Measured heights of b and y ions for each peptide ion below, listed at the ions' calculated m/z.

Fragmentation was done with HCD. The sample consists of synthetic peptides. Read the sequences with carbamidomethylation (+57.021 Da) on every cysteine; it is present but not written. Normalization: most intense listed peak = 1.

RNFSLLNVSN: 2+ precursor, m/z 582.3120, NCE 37
1031.563	0.05 "b9"
944.531	0.09 "b8"
845.463	1.00 "b7"
731.420	0.39 "b6"
618.336	0.55 "b5"
505.252	0.14 "b4"
472.769	0.02 "b8 2+"
418.220	0.01 "b3"
366.214	0.01 "b6 2+"
319.161	0.01 "y3"
271.151	0.01 "b2"
220.093	0.41 "y2"
133.061	0.43 "y1"

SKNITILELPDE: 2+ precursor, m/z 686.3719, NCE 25
1224.683	0.01 "b11"
1109.656	0.01 "b10"
1012.604	0.18 "b9"
929.483	0.01 "y8"
899.520	0.10 "b8"
828.435	0.01 "y7"
770.477	0.05 "b7"
715.351	0.05 "y6"
657.393	0.10 "b6"
612.845	0.01 "b11 2+"
602.267	0.02 "y5"
544.309	0.03 "b5"
506.806	0.01 "b9 2+"
473.224	0.17 "y4"
450.263	0.01 "b8 2+"
443.261	0.05 "b4"
385.742	0.01 "b7 2+"
360.140	1.00 "y3"
330.177	0.01 "b3"
263.087	0.04 "y2"
216.134	0.02 "b2"
148.060	0.02 "y1"

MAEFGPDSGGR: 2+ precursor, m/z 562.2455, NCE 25
992.443	0.14 "y10"
921.406	0.32 "y9"
835.329	0.01 "b8"
792.363	0.66 "y8"
748.297	0.01 "b7"
645.295	1.00 "y7"
633.270	0.01 "b6"
588.274	0.54 "y6"
536.217	0.08 "b5"
496.725	0.07 "y10 2+"
491.221	0.03 "y5"
479.196	0.12 "b4"
461.207	0.10 "y9 2+"
396.685	0.11 "y8 2+"
376.194	0.14 "y4"
332.127	0.66 "b3"
323.151	0.13 "y7 2+"
294.640	0.09 "y6 2+"
289.162	0.07 "y3"
232.140	0.01 "y2"
203.085	0.55 "b2"
175.119	0.01 "y1"

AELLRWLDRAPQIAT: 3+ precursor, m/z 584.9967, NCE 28
997.547	0.02 "b8"
871.463	0.01 "y8"
841.473	0.01 "y14 2+"
817.462	0.46 "b14 2+"
781.944	0.76 "b13 2+"
776.952	0.07 "y13 2+"
769.436	0.01 "b6"
756.436	0.01 "y7"
725.402	1.00 "b12 2+"
720.410	0.02 "y12 2+"
663.867	0.01 "y11 2+"
661.372	0.02 "b11 2+"
612.846	0.05 "b10 2+"
583.356	0.01 "b5"
577.327	0.02 "b9 2+"
529.298	0.01 "y5"
499.277	0.01 "b8 2+"
441.763	0.01 "b7 2+"
427.255	0.01 "b4"
385.221	0.01 "b6 2+"
314.171	0.02 "b3"
304.187	0.01 "y3"
292.182	0.01 "b5 2+"
201.087	0.11 "b2"
191.103	0.15 "y2"
120.066	0.30 "y1"

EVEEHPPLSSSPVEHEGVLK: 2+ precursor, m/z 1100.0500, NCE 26
1783.813	0.06 "b16"
1575.838	0.98 "y15"
1517.712	0.09 "b14"
1478.785	0.14 "y14"
1268.648	0.08 "y12"
1192.548	0.06 "b11"
1026.997	0.36 "b19 2+"
1018.484	0.13 "b9"
1007.552	0.11 "y9"
985.995	0.09 "y18 2+"
970.455	0.50 "b18 2+"
931.452	0.05 "b8"
921.473	0.24 "y17 2+"
920.921	0.11 "b17 2+"
892.410	0.07 "b16 2+"
856.952	0.29 "y16 2+"
811.431	0.08 "y7"
788.422	0.61 "y15 2+"
721.315	0.05 "b6"
682.388	0.15 "y6"
624.262	1.00 "b5"
545.329	0.13 "y5"
487.203	0.06 "b4"
416.287	0.16 "y4"

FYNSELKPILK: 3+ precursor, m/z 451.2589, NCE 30
927.587	0.15 "y8"
840.555	0.08 "y7"
711.513	0.12 "y6"
602.850	1.00 "y10 2+"
598.429	0.10 "y5"
521.319	0.95 "y9 2+"
470.334	0.35 "y4"
464.297	0.22 "y8 2+"
356.260	0.05 "y6 2+"
311.139	0.10 "b2"
260.197	0.17 "y2"
187.144	0.04 "y3 2+"
147.113	0.47 "y1"

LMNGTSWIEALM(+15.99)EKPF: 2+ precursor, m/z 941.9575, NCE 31
1638.783	0.05 "y14"
1524.740	0.09 "y13"
1467.719	0.02 "y12"
1366.671	0.20 "y11"
1279.639	0.18 "y10"
1103.519	0.03 "b10"
1093.560	0.32 "y9"
1032.482	0.04 "b9"
980.476	0.35 "y8"
903.439	0.02 "b8"
885.415	0.05 "y15 2+"
851.433	0.20 "y7"
810.892	0.02 "b14 2+"
790.355	0.05 "b7"
780.396	0.14 "y6"
667.312	0.31 "y5"
640.323	0.03 "y10 2+"
604.276	0.03 "b6"
520.277	0.10 "y4"
517.244	0.04 "b5"
416.196	0.07 "b4"
391.234	0.23 "y3"
359.175	0.09 "b3"
263.139	1.00 "y2"
245.132	0.29 "b2"

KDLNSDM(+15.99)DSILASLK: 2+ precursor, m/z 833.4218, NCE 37
1248.578	0.06 "b11"
1135.494	0.66 "b10"
1108.555	0.07 "y10"
1022.410	0.39 "b9"
935.378	0.10 "b8"
846.493	0.19 "y8"
820.351	0.09 "b7"
731.466	0.28 "y7"
673.315	0.25 "b6"
644.434	0.19 "y6"
558.288	0.07 "b5"
531.350	0.61 "y5"
511.708	0.18 "b9 2+"
471.256	0.11 "b4"
418.266	0.94 "y4"
357.213	0.45 "b3"
347.229	0.91 "y3"
260.197	0.64 "y2"
244.129	0.50 "b2"
147.113	1.00 "y1"

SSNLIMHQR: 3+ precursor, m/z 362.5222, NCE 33
797.445	0.09 "y6"
684.361	0.54 "y5"
571.277	1.00 "y4"
456.248	0.01 "y7 2+"
440.236	0.48 "y3"
402.198	0.01 "b4"
399.226	0.04 "y6 2+"
342.684	0.09 "y5 2+"
303.178	0.23 "y2"
289.114	0.02 "b3"
286.142	0.22 "y4 2+"
220.622	0.15 "y3 2+"
175.119	0.28 "y1"
175.071	0.13 "b2"

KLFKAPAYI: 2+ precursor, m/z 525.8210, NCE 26
922.540	0.46 "y8"
919.540	0.43 "b8"
809.456	0.65 "y7"
756.477	0.38 "b7"
685.440	0.03 "b6"
662.387	0.09 "y6"
588.387	0.15 "b5"
534.292	0.15 "y5"
463.255	0.30 "y4"
460.274	1.00 "b8 2+"
389.255	0.10 "b3"
378.742	0.08 "b7 2+"
295.165	0.53 "y2"
242.186	0.13 "b2"
132.102	0.35 "y1"